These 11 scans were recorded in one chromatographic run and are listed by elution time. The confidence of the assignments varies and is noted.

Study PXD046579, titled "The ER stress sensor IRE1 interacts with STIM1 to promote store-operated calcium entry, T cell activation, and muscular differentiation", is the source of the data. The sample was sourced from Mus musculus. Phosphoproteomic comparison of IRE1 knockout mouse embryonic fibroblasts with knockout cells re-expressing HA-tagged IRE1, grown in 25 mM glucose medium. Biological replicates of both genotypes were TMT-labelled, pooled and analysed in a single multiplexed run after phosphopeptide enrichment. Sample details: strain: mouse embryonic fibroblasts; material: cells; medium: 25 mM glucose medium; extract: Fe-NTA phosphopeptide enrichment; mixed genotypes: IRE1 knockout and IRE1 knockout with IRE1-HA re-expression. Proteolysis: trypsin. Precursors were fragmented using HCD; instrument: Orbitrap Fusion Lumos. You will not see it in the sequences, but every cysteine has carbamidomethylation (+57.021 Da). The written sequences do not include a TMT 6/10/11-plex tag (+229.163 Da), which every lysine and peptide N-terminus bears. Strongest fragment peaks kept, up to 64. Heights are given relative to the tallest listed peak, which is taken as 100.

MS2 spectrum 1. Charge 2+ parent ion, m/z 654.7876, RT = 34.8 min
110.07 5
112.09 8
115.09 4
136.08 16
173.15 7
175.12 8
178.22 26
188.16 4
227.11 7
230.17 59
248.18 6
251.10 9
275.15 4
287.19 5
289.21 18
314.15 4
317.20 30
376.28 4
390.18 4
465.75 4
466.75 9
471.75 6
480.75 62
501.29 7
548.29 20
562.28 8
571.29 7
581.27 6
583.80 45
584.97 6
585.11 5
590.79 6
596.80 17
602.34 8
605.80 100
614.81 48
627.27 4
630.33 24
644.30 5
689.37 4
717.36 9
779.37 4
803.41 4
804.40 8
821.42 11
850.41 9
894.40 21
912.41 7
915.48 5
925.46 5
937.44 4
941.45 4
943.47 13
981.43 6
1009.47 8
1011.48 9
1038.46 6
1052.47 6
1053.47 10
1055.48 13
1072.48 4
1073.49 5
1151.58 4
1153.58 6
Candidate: SPSESSRYS(ph)
Match probability: 98%
Fragment matches: [(317.20, "b1"), (501.29, "b3"), (630.33, "b4"), (717.36, "b5"), (804.40, "b6"), (480.75, "b7^2"), (562.28, "b8^2"), (251.10, "y2-98"), (581.27, "y5-98"), (894.40, "y8-98"), (943.47, "b7-17"), (471.75, "b7-18^2"), (289.21, "a1"), (602.34, "a4"), (689.37, "a5"), (605.80, "prec-98^2"), (644.30, "internal-PSESSR"), (112.09, "imm. R-17"), (136.08, "imm. Y"), (230.17, "intact tag")]

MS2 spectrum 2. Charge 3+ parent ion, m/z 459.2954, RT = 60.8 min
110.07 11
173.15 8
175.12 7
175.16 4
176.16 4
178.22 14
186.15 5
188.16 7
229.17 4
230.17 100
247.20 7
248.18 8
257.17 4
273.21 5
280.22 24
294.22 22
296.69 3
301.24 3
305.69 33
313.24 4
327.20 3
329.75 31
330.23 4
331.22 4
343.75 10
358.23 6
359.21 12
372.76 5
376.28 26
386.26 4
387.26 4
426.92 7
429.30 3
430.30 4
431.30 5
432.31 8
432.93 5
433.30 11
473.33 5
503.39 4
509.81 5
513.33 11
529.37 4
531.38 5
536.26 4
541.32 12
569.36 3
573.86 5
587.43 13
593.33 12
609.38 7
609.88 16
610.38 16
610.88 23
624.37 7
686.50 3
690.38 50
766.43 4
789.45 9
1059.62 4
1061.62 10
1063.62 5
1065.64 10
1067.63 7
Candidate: KVLHQHR
Match probability: 70%
Fragment matches: [(175.12, "y1"), (690.38, "y5"), (789.45, "y6"), (587.43, "b1"), (294.22, "b1^2"), (686.50, "b2"), (343.75, "b2^2"), (110.07, "imm. H"), (230.17, "intact tag")]

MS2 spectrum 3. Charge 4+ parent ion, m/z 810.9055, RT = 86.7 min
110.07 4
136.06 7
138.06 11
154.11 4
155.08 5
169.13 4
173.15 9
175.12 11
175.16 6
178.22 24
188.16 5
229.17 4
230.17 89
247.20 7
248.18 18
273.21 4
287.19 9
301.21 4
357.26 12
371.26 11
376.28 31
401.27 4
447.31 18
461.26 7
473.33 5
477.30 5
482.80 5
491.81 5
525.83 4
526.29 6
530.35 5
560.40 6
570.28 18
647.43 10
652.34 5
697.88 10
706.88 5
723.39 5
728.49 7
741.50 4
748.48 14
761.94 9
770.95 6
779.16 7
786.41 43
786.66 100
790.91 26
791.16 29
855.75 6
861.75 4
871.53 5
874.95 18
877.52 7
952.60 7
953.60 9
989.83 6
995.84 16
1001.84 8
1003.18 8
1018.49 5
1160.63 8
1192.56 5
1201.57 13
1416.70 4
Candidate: GPKPGS(ph)GSGGGDSSEREGPEETSLAK
Match probability: 50%
Next best: GPKPGSGS(ph)GGGDSSEREGPEETSLAK (prob. 40%)
Same sequence; the site is what is uncertain.
Fragment matches, assuming the first: [(376.28, "y1"), (447.31, "y2"), (560.40, "y3"), (647.43, "y4"), (748.48, "y5"), (877.52, "y6"), (1160.63, "y9"), (723.39, "y11^2"), (874.95, "y14^2"), (287.19, "b1"), (741.50, "b3"), (371.26, "b3^2"), (1201.57, "y23-98^2"), (482.80, "b6-98^2"), (697.88, "b12-98^2"), (786.41, "prec-98^4"), (230.17, "intact tag"), (786.66, "prec-98^4 13C")]

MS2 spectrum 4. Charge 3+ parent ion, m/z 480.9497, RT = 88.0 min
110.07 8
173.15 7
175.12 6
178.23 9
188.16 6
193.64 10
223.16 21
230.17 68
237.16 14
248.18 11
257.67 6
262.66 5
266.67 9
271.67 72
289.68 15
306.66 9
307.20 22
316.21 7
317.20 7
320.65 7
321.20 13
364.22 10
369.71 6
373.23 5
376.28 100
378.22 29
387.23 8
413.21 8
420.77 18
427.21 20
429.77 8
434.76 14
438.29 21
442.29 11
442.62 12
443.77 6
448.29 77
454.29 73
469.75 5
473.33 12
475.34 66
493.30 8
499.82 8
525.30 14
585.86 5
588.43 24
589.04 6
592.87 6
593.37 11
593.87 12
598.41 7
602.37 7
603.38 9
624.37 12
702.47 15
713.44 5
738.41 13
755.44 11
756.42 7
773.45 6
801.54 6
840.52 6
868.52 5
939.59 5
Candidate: RSS(ph)VNLVK
Match probability: 90%
Next best: RS(ph)SVNLVK (prob. 5%)
Same sequence; the site is what is uncertain.
Fragment matches, assuming the first: [(376.28, "y1"), (475.34, "y2"), (588.43, "y3"), (702.47, "y4"), (801.54, "y5"), (193.64, "b1^2"), (237.16, "b2^2"), (320.65, "b3^2"), (427.21, "b5^2"), (271.67, "b3-98^2"), (321.20, "b4-98^2"), (755.44, "b5-98"), (378.22, "b5-98^2"), (868.52, "b6-98"), (434.76, "b6-98^2"), (448.29, "prec-98^3"), (230.17, "intact tag")]

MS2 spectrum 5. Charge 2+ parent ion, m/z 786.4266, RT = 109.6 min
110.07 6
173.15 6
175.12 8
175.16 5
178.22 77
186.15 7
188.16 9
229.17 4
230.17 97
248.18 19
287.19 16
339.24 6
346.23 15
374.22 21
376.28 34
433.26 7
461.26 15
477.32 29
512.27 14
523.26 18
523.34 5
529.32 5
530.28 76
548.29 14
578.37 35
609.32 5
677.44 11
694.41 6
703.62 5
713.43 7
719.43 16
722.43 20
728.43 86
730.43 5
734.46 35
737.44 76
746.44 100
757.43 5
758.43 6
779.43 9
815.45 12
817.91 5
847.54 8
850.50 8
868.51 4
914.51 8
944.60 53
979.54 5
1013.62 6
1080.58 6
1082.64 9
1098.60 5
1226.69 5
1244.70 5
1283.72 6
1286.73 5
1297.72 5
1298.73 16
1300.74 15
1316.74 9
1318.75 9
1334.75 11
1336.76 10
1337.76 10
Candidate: GSSS(ph)PLGVTTK
Match probability: 99%
Fragment matches: [(376.28, "y1"), (477.32, "y2"), (578.37, "y3"), (677.44, "y4"), (734.46, "y5"), (847.54, "y6"), (944.60, "y7"), (287.19, "b1"), (374.22, "b2"), (461.26, "b3"), (1013.62, "y8-98"), (530.28, "b4-98"), (1098.60, "b10-98"), (346.23, "a2"), (433.26, "a3"), (737.44, "prec-98^2"), (230.17, "intact tag")]

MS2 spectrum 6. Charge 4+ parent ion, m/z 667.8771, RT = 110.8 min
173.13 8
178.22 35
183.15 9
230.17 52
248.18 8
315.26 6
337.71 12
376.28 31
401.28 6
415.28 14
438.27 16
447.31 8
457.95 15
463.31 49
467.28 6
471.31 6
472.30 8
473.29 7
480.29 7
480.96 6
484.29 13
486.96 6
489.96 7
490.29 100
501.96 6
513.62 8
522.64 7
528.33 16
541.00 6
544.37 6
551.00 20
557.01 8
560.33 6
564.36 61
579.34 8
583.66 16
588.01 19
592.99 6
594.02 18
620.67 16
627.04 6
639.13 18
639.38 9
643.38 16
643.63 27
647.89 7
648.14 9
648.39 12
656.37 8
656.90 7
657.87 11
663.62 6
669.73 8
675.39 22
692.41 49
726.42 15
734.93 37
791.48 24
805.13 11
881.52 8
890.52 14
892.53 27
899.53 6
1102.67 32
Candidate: LEKPETRSS(ph)PITVQTSK
Match probability: 85%
Next best: LEKPETRS(ph)SPITVQTSK (prob. 10%)
Same sequence; the site is what is uncertain.
Fragment matches, assuming the first: [(376.28, "y1"), (463.31, "y2"), (564.36, "y3"), (692.41, "y4"), (791.48, "y5"), (892.53, "y6"), (1102.67, "y8"), (472.30, "b2"), (415.28, "b3^2"), (528.33, "b5^2"), (656.90, "b7^2"), (438.27, "b7^3"), (467.28, "b8^3"), (592.99, "b11^3"), (675.39, "y4-17"), (337.71, "y4-18^2"), (648.39, "b7-17^2"), (734.93, "b9-98^2"), (890.52, "b12-98^2"), (315.26, "a1"), (643.38, "prec-98^4"), (663.62, "prec-17^4"), (230.17, "intact tag"), (643.63, "prec-98^4 13C")]

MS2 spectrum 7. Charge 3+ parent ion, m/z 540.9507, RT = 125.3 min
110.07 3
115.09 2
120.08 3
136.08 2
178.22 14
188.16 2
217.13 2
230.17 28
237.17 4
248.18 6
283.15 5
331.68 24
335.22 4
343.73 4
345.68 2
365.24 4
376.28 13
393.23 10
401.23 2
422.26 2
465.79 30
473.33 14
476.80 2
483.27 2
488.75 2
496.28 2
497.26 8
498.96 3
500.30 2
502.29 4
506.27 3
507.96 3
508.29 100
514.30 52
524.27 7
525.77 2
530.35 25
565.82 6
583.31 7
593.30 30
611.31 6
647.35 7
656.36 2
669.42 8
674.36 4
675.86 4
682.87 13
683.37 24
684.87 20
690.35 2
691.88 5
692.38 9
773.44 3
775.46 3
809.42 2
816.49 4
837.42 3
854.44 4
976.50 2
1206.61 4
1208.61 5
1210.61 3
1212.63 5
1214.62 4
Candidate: YMS(ph)PFRGPK
Match probability: 99%
Fragment matches: [(376.28, "y1"), (473.33, "y2"), (237.17, "y2^2"), (530.35, "y3"), (343.73, "y4^2"), (465.79, "y6^2"), (393.23, "b1"), (524.27, "b2"), (669.42, "y4-17"), (335.22, "y4-17^2"), (816.49, "y5-17"), (500.30, "y7-98^2"), (1210.61, "y8-18"), (565.82, "y8-98^2"), (506.27, "b2-18"), (593.30, "b3-98"), (690.35, "b4-98"), (837.42, "b5-98"), (497.26, "b6-98^2"), (525.77, "b7-98^2"), (365.24, "a1"), (496.28, "a2"), (508.29, "prec-98^3"), (401.23, "internal-PFR"), (120.08, "imm. F"), (136.08, "imm. Y"), (230.17, "intact tag")]

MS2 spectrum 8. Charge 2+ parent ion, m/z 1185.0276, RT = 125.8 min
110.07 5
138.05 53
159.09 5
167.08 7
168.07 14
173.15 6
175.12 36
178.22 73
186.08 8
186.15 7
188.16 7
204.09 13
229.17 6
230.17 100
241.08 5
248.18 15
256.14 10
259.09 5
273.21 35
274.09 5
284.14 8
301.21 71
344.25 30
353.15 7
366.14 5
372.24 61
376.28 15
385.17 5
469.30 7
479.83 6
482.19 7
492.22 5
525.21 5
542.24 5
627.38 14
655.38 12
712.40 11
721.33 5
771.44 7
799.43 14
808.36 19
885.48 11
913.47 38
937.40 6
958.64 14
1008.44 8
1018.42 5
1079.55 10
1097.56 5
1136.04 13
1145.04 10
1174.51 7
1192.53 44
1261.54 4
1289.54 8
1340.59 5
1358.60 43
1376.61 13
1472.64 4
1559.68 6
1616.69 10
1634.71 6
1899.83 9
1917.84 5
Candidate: AAPWGSNPS(ph)PSAESTQAMDR
Match probability: 95%
Next best: AAPWGSNPSPS(ph)AESTQAMDR (prob. 5%)
Same sequence; the site is what is uncertain.
Fragment matches, assuming the first: [(175.12, "y1"), (492.22, "y4"), (721.33, "y6"), (808.36, "y7"), (937.40, "y8"), (1008.44, "y9"), (1192.53, "y11"), (301.21, "b1"), (372.24, "b2"), (469.30, "b3"), (655.38, "b4"), (712.40, "b5"), (799.43, "b6"), (913.47, "b7"), (1174.51, "y11-18"), (1261.54, "y12-98"), (1358.60, "y13-98"), (1472.64, "y14-98"), (1559.68, "y15-98"), (1616.69, "y16-98"), (1899.83, "y18-98"), (1079.55, "b9-98"), (273.21, "a1"), (344.25, "a2"), (627.38, "a4"), (771.44, "a6"), (885.48, "a7"), (1136.04, "prec-98^2"), (256.14, "internal-PW-28"), (284.14, "internal-PW"), (385.17, "internal-PSAE"), (542.24, "internal-PWGSN"), (159.09, "imm. W"), (230.17, "intact tag")]

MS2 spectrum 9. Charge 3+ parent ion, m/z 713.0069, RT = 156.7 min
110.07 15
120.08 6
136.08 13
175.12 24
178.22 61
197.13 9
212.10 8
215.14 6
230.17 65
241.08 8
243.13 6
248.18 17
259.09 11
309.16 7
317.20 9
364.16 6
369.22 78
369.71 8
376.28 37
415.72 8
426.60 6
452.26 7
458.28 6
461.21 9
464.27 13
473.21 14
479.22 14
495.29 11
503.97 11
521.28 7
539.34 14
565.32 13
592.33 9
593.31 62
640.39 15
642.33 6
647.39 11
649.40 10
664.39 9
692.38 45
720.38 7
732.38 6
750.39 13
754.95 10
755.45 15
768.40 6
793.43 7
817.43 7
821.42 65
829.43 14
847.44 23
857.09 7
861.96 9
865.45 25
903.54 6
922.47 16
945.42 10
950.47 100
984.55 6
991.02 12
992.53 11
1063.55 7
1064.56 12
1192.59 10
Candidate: SFEVEEIEPPNST(ph)PPR
Match probability: 90%
Next best: SFEVEEIEPPNS(ph)TPPR (prob. 5%)
Same sequence; the site is what is uncertain.
Fragment matches, assuming the first: [(175.12, "y1"), (369.22, "y3"), (945.42, "y8"), (473.21, "y8^2"), (317.20, "b1"), (464.27, "b2"), (593.31, "b3"), (692.38, "b4"), (821.42, "b5"), (950.47, "b6"), (1063.55, "b7"), (1192.59, "b8"), (452.26, "y4-98"), (750.39, "y7-98"), (847.44, "y8-98"), (565.32, "a3"), (664.39, "a4"), (793.43, "a5"), (922.47, "a6"), (212.10, "internal-PN"), (215.14, "internal-EI-28"), (241.08, "internal-EE-18"), (243.13, "internal-EI"), (259.09, "internal-EE"), (309.16, "internal-PPN"), (120.08, "imm. F"), (230.17, "intact tag")]

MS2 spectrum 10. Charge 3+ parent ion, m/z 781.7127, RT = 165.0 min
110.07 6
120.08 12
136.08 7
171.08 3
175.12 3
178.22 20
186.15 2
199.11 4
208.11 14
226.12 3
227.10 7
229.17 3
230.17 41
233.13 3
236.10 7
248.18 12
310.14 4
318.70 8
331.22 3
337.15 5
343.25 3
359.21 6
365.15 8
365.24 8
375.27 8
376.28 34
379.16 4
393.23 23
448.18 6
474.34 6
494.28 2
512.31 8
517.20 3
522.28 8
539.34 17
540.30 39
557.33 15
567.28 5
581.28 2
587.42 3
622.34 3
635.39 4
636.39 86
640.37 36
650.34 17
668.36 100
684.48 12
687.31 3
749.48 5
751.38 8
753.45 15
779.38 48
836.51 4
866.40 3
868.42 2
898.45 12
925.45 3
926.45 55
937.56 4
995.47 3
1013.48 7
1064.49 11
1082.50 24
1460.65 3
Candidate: EYQEFSS(ph)PETSLPYK
Match probability: 98%
Fragment matches: [(376.28, "y1"), (539.34, "y2"), (636.39, "y3"), (318.70, "y3^2"), (749.48, "y4"), (836.51, "y5"), (937.56, "y6"), (359.21, "b1"), (522.28, "b2"), (650.34, "b3"), (779.38, "b4"), (926.45, "b5"), (1013.48, "b6"), (995.47, "b6-18"), (1082.50, "b7-98"), (331.22, "a1"), (494.28, "a2"), (622.34, "a3"), (751.38, "a4"), (898.45, "a5"), (199.11, "internal-PE-28"), (227.10, "internal-PE"), (120.08, "imm. F"), (136.08, "imm. Y"), (230.17, "intact tag")]

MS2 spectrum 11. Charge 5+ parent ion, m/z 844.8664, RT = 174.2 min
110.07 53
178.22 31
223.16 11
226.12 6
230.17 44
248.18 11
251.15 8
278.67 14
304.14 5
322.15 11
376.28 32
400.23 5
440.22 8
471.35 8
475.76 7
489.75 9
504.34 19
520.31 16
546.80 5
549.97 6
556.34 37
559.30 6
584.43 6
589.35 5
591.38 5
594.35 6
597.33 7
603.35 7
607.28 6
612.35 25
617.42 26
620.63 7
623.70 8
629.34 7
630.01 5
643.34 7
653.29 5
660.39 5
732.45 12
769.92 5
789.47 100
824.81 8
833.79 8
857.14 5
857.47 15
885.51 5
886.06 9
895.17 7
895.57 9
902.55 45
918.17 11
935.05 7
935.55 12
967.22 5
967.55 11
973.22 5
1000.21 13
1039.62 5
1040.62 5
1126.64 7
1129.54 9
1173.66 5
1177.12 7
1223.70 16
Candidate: RTS(ph)PQVLGHILKPGTTESGALSLDPSHIGDLQK
Match probability: 90%
Next best: RT(ph)SPQVLGHILKPGTTESGALSLDPSHIGDLQK (prob. 5%)
Same sequence; the site is what is uncertain.
Fragment matches, assuming the first: [(376.28, "y1"), (504.34, "y2"), (617.42, "y3"), (732.45, "y4"), (789.47, "y5"), (902.55, "y6"), (1039.62, "y7"), (520.31, "y7^2"), (1126.64, "y8"), (1223.70, "y9"), (612.35, "y9^2"), (769.92, "y12^2"), (440.22, "b5^2"), (489.75, "b6^2"), (643.34, "b9^2"), (935.05, "b12^2"), (623.70, "b12^3"), (857.14, "b20^3"), (603.35, "y9-18^2"), (556.34, "b3-98"), (278.67, "b3-98^2"), (594.35, "b9-98^2"), (886.06, "b12-98^2"), (223.16, "internal-HI-28"), (226.12, "internal-PQ"), (251.15, "internal-HI"), (304.14, "internal-PSH-18"), (322.15, "internal-PSH"), (471.35, "internal-LK"), (584.43, "internal-ILK"), (607.28, "internal-PSHIGD"), (110.07, "imm. H"), (230.17, "intact tag"), (857.47, "b20^3 13C"), (935.55, "b12^2 13C"), (1040.62, "y7 13C")]